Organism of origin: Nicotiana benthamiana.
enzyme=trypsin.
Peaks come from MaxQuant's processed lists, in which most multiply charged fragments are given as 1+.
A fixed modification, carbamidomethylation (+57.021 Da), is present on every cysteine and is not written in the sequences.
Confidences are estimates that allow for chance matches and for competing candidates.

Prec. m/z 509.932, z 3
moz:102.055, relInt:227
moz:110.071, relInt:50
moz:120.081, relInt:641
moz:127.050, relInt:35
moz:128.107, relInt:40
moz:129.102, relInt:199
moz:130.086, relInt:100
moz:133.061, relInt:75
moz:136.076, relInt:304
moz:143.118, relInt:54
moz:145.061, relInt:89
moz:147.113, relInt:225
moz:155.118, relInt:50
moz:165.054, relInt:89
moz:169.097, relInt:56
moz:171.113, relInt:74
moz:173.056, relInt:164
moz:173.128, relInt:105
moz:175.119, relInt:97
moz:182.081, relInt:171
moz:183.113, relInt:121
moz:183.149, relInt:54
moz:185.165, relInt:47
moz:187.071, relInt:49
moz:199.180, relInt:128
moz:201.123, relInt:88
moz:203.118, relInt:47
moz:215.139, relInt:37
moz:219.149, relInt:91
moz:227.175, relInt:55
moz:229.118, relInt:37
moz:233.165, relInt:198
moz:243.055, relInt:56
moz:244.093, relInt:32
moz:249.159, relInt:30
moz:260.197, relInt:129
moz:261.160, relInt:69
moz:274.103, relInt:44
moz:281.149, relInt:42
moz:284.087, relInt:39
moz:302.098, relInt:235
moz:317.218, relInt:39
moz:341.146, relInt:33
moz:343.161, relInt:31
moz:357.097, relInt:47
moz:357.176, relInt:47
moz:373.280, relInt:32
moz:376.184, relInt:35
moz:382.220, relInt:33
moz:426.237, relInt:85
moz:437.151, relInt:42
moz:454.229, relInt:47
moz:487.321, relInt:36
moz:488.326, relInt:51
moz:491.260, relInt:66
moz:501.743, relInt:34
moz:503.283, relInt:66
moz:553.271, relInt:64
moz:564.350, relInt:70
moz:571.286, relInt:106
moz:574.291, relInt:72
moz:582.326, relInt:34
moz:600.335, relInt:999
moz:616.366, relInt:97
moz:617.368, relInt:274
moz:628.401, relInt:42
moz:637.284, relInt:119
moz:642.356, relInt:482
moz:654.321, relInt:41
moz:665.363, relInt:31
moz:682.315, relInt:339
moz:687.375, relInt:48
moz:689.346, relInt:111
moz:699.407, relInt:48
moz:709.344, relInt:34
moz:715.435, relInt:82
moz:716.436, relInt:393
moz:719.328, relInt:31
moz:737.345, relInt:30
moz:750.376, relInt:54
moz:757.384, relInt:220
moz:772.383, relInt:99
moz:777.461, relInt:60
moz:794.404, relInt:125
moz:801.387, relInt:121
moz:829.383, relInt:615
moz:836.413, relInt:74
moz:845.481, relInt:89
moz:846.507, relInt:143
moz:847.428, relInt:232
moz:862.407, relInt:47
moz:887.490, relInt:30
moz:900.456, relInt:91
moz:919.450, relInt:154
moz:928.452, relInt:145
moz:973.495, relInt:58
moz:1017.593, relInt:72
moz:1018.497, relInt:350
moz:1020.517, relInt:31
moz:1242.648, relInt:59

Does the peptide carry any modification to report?
No, there is none to report.

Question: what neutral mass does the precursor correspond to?
(m/z − 1.00728) × 3 = 1526.774 Da.

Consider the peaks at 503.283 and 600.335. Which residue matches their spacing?
It works out to 97.052, which fits proline (P) (residue mass 97.053).

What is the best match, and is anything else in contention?
SRPPDEFVPGEGLK
Chance of being right: 0.99

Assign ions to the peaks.
102.055 is immonium E, 120.081 is immonium F, 129.102 is y1-18, 130.086 is y1-17, 147.113 is y1, 244.093 is internal GEG, 260.197 is y2, 317.218 is y3, 341.146 is internal PGEG, 357.176 is internal GEGL, 376.184 is internal EFV, 454.229 is internal PGEGL, 503.283 is y5, 553.271 is b5, 582.326 is y6-18, 600.335 is y6, 654.321 is a6, 682.315 is b6, 699.407 is y7, 801.387 is a7, 829.383 is b7, 900.456 is a8, 928.452 is b8